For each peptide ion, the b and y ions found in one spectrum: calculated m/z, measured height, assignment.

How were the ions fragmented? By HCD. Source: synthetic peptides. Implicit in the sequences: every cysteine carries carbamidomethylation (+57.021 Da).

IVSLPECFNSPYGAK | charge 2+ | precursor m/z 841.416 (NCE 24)
- 147.113 (0.020) = y1+
- 213.160 (0.230) = b2+
- 275.171 (0.020) = y3+
- 300.192 (0.310) = b3+
- 413.276 (0.070) = b4+
- 535.287 (0.070) = y5+
- 622.320 (0.040) = y6+
- 635.282 (0.920) = y11++
- 691.824 (0.170) = y12++
- 735.340 (0.060) = y13++
- 736.362 (0.040) = y7+
- 784.874 (0.020) = y14++
- 883.431 (0.040) = y8+
- 1043.462 (0.060) = y9+
- 1172.504 (0.040) = y10+
- 1269.557 (1.000) = y11+
- 1382.641 (0.030) = y12+
- 1469.673 (0.150) = y13+

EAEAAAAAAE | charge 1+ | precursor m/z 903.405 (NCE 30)
- 148.060 (0.160) = y1+
- 201.087 (0.530) = b2+
- 219.098 (0.180) = y2+
- 290.135 (0.170) = y3+
- 401.167 (0.350) = b4+
- 472.204 (0.480) = b5+
- 543.241 (0.790) = b6+
- 614.278 (1.000) = b7+
- 685.315 (0.310) = b8+

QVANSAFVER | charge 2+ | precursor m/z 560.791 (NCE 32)
- 175.119 (0.160) = y1+
- 228.134 (0.140) = b2+
- 299.171 (0.040) = b3+
- 304.162 (0.100) = y2+
- 403.230 (0.130) = y3+
- 550.298 (0.340) = y4+
- 621.336 (0.240) = y5+
- 708.367 (0.350) = y6+
- 718.352 (0.020) = b7+
- 822.410 (0.330) = y7+
- 893.448 (1.000) = y8+
- 992.516 (0.080) = y9+